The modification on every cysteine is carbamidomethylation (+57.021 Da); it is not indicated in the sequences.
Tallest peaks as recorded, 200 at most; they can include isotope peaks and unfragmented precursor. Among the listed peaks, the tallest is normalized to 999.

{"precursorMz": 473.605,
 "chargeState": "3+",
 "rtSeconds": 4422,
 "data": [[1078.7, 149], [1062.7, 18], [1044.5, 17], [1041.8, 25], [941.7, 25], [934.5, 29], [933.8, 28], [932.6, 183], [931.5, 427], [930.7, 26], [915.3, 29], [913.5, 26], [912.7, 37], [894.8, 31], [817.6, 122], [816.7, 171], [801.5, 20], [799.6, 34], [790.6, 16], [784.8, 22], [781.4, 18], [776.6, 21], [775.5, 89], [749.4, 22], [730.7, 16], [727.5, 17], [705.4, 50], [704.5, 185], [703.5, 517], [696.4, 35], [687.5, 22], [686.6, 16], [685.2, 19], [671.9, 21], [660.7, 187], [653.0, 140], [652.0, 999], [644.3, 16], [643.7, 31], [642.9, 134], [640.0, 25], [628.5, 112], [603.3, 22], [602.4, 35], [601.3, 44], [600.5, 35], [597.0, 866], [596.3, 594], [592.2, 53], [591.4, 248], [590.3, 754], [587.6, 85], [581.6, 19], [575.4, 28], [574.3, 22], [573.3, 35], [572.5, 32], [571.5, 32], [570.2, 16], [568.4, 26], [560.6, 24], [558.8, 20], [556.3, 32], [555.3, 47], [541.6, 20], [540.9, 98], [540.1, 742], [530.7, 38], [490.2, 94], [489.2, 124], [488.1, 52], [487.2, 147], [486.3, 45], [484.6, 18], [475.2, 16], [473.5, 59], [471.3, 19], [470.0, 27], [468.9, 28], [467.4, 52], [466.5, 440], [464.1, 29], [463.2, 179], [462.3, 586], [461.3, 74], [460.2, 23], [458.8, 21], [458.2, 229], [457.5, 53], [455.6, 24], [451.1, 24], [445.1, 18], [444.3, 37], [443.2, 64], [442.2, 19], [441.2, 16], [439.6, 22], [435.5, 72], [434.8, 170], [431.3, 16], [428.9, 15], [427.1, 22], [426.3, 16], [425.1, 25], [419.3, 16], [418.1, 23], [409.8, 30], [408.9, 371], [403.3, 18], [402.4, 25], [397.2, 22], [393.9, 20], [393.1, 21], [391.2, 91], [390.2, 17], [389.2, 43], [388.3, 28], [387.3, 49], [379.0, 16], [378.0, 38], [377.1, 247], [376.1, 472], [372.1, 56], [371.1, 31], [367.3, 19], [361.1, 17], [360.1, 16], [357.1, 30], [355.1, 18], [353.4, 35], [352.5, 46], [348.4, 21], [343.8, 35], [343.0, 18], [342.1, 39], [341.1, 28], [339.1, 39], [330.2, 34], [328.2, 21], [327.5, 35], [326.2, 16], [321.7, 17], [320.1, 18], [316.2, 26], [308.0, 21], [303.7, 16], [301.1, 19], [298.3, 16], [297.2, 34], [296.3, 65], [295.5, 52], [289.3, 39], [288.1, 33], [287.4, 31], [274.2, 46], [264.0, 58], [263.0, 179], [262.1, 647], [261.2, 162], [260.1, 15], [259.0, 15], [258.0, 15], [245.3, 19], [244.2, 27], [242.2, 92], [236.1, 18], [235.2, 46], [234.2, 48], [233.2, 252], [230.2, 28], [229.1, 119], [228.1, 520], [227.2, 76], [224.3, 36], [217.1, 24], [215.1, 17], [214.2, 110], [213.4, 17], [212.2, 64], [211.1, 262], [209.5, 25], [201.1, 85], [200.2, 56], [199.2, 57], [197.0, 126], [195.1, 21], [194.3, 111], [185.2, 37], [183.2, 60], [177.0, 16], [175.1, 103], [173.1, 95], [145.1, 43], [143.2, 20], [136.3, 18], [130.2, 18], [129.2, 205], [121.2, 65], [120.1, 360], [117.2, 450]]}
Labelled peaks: 590.3 is y5, 540.1 is y9^2, 262.1 is y2, 596.3 is y10^2, 462.3 is y4, 228.1 is b2, 703.5 is y6, 466.5 is y8^2, 931.5 is y8, 408.9 is y7^2, 120.1 is F immonium, 211.1 is b2-NH3, 591.4 is y5 M+1, 660.7 is y11^2, 704.5 is y6 M+1, 932.6 is y8 M+1, 463.2 is y4 M+1, 1078.7 is y9, 175.1 is y1, 391.2 is y3
Sequence: VQLFDLLKAESR
Match probability: 99%
Mods: none
Formula: C64H107N17O19
Calculated monoisotopic mass: 1417.7929 Da
Explained intensity: 41%
Cleavages seen: 11 of 11
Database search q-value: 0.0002
Precursor neutral mass: 1417.793 Da
Stretches of unproven order: none

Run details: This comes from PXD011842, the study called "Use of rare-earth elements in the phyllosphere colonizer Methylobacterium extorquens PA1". The sample material stems from Methylorubrum extorquens PA1. Sample conditions: strain: PA1; material: bacterial cells. The protease used was trypsin. The instrument in this experiment was Orbitrap Fusion; ions were fragmented by HCD. MS2 resolution: low (0.5 m/z tolerance).